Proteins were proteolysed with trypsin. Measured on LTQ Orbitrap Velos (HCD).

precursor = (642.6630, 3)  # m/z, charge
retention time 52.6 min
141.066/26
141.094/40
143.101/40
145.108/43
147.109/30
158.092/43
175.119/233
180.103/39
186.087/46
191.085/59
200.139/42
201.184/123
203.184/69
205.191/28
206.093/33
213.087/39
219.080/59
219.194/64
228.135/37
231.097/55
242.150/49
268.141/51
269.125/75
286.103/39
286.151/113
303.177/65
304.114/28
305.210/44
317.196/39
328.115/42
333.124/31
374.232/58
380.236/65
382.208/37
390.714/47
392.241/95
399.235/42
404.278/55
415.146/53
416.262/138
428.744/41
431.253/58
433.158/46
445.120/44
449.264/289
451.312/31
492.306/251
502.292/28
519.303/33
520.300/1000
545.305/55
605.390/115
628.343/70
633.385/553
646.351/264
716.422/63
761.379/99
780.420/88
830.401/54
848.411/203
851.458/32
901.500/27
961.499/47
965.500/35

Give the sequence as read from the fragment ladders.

Precursor record: m/z 642.6630 | charge 3+ | neutral mass 1924.967 Da.

y ions in order from the C-terminus, measured from water plus a proton (19.018):
y1 175.119: +156.101 = R
y2 303.177: +128.058 = Q
y3 416.262: +113.085 = L/I
y4 545.305: +129.043 = E
y5 646.351: +101.046 = T
y6 761.379: +115.028 = D
y7 848.411: +87.032 = S
y8 961.499: +113.088 = L/I
From the end of the y ladder to the whole peptide (MH+): 964.48 = a gap of unknown composition

Series: b; read from: N-terminus; start: a proton (1.007):
b1 392.241: +391.234 = S with the terminal +304.21
b2 449.264: +57.023 = G
b3 520.300: +71.036 = A
b4 633.385: +113.085 = L/I
b5 780.420: +147.035 = M(+15.99)
b6 851.458: +71.038 = A
b7 965.500: +114.042 = N

Match: [iTRAQ8plex]-SGAIM[Oxidation]ANLSDTEIQR, calculated mass 1924.983 Da. Caveat: nothing in these steps tells L from I.

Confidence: 0.90
Fragment assignments:
- y1-NH3, 158.09
- y1, 175.12
- int AN, 186.09
- int M[Oxidation]A-CO, 191.09
- int NL-CO, 200.14
- int TE-H2O, 213.09
- int M[Oxidation]A, 219.08
- int NL, 228.14
- int TE, 231.10
- int IQ, 242.15
- int SDT-H2O, 286.10
- y2-NH3, 286.15
- y2, 303.18
- int SDT, 304.11
- intact tag, 305.21
- int M[Oxidation]AN, 333.12
- b1, 392.24
- y3-NH3, 399.24
- y3, 416.26
- b2-H2O, 431.25
- int SDTE, 433.16
- b2, 449.26
- a3, 492.31
- b3-H2O, 502.29
- b3, 520.30
- y4, 545.31
- a4, 605.39
- y5-H2O, 628.34
- b4, 633.39
- y5, 646.35
- b5-CH4SO, 716.42
- y6, 761.38
- b5, 780.42
- y7-H2O, 830.40
- y7, 848.41
- b6, 851.46
- b7-CH4SO, 901.50
- y8, 961.50
- b7, 965.50